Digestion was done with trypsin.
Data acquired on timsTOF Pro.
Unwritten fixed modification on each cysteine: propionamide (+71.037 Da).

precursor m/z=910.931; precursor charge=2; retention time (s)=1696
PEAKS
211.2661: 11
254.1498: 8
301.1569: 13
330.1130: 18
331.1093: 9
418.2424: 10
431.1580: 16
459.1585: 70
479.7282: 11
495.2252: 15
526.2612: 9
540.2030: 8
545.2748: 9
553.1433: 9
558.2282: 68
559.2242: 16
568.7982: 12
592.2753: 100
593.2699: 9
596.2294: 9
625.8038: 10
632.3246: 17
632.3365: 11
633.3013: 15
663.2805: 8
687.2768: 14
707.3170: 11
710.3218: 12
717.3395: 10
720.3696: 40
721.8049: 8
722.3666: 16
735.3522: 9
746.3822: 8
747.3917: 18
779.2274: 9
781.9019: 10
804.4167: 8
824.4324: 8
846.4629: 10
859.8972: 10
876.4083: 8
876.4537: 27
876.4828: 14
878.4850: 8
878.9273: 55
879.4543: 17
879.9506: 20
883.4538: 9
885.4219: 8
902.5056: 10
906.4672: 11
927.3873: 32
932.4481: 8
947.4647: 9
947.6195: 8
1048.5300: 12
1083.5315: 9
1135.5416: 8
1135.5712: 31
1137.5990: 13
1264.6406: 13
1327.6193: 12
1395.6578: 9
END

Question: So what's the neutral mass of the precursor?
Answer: 1819.847 Da, obtained as 2 × (m/z − 1.00728).

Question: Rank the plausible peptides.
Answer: (pyro)-QM(ox)AEVQSTAGVKPSCSK
Conf.: firm
Close rivals: none in contention

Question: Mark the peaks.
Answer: 330.1130 [b3] | 431.1580 [a4] | 459.1585 [b4] | 495.2252 [y4] | 540.2030 [b5-H2O] | 558.2282 [b5] | 592.2753 [y5] | 632.3246 [y12++] | 720.3696 [y6] | 746.3822 [y14++] | 781.9019 [y15++] | 876.4537 [y8] | 927.3873 [b9-H2O] | 1048.5300 [y10] | 1135.5712 [y11] | 1395.6578 [b14-H2O]

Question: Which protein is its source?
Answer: Neurexin-1 (NRXN1, Q9ULB1), residues 658 to 674.

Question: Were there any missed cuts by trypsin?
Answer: The peptide contains none.